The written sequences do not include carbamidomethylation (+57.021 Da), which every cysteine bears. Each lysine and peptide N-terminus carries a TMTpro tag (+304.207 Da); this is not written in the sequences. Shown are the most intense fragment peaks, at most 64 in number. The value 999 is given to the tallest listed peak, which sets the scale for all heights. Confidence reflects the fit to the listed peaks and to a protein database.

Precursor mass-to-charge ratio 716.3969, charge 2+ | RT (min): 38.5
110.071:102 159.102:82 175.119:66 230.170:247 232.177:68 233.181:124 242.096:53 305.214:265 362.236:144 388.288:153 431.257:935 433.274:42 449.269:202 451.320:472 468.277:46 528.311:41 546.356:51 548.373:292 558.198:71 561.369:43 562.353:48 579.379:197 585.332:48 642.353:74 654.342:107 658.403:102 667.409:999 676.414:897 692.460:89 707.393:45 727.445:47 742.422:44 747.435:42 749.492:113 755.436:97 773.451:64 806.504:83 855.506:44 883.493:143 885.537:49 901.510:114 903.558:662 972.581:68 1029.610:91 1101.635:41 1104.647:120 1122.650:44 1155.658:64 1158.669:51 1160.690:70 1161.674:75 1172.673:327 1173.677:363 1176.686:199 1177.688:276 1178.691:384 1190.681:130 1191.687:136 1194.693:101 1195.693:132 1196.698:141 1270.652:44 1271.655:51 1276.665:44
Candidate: GS[Phospho]PGGLQK - 99%
Calculated mass: 1430.7780 Da
Precursor error: +0.9 ppm
Matched intensity: 42%
Cleavages seen: 6 of 7
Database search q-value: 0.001
Species: Homo sapiens
Measured neutral mass: 1430.779 Da
Annotated peaks: 305.214 = whole tag, 362.236 = b1, 431.257 = b2-H3PO4, 451.320 = y1, 528.311 = b3-H3PO4, 561.369 = y2-H2O, 562.353 = y2-NH3, 579.379 = y2, 585.332 = b4-H3PO4, 642.353 = b5-H3PO4, 667.409 = precursor-H3PO4++, 692.460 = y3, 707.393 = precursor-H2O++, 755.436 = b6-H3PO4, 806.504 = y5, 883.493 = b7-H3PO4, 903.558 = y6, 972.581 = y7-H3PO4

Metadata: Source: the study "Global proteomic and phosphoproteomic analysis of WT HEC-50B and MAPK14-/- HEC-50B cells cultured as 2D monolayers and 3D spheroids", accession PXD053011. The sample was taken from Homo sapiens. Digestion: trypsin. Peptides were fragmented with HCD and the spectra were recorded on Orbitrap Exploris 480.